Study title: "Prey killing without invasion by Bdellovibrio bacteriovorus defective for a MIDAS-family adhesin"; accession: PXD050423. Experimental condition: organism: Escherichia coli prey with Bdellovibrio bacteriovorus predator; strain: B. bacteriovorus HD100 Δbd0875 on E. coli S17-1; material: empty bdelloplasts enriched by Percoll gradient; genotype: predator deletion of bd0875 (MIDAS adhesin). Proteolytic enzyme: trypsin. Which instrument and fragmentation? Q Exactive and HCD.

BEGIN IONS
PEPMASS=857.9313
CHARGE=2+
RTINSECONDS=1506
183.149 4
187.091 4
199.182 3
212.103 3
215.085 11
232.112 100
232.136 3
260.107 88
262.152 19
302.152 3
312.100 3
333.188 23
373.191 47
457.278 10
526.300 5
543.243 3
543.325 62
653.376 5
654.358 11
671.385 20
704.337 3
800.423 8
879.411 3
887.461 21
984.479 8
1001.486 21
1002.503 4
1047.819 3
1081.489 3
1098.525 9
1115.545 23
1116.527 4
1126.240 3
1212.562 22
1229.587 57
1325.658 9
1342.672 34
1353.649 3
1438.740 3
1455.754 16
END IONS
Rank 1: C[+57.0215]VLLNNNSEQPIGTR (weak, 50%); else C[+57.0215]VILNNNSEQPIGTR (weak, 50%)
Leucine and isoleucine cannot be told apart here.
Measured neutral mass: 1713.848 Da
Peak labels (first sequence):
- a2, 232.112
- b2, 260.107
- y5, 543.325
- y11, 1229.587
- b3, 373.191
- y12, 1342.672
- y10, 1115.545
- y3, 333.188
- y11-NH3, 1212.562
- y8, 887.461
- y6, 671.385
- y13, 1455.754
- y6-NH3, 654.358
- y10-NH3, 1098.525
- y7, 800.423
- y9-NH3, 984.479
- y5-NH3, 526.300
- y6-H2O, 653.376
- y13-NH3, 1438.740